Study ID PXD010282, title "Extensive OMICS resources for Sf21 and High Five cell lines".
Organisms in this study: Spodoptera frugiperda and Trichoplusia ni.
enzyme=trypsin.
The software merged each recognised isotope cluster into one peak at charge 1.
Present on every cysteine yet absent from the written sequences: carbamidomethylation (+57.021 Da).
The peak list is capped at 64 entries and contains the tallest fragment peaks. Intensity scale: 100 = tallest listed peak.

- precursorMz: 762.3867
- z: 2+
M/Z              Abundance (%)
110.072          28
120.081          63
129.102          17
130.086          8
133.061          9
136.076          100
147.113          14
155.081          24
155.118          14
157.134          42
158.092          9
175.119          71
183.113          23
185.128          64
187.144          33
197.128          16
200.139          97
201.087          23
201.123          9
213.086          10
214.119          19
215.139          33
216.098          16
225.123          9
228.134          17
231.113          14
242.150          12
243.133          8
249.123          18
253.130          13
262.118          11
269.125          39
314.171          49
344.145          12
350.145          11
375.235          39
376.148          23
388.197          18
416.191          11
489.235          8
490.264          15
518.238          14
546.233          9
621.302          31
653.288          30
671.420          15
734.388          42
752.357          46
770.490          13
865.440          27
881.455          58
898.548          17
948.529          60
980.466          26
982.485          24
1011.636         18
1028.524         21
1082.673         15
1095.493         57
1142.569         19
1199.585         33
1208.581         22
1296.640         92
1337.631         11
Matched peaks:
y1 175.12
y3 375.24
y4 490.26
y5 621.30
y6 734.39
y7 881.46
y8 1028.52
y9 1142.57
y10 1199.59
y11 1296.64
b2 228.13
y1-NH3 158.09
a2 200.14
internal PGN 269.13
internal PGNF 416.19
imm F 120.08
Assignment: NLPGNFFIMDSLR
Estimated confidence: 99%
Alternatives: none
Modifications: none | Formula: C69H106N18O19S | Calculated mass: 1522.7602 Da | Precursor error: -0.9 ppm | Matched intensity: 37% | Bond coverage: 10 of 12 | Protein: Ras suppressor protein 1 (LOC118268561, A0A2H1VVK9) | Location: 139-151 | Taxon: Spodoptera frugiperda | Order not shown by the fragments: N1-L2, S11-L12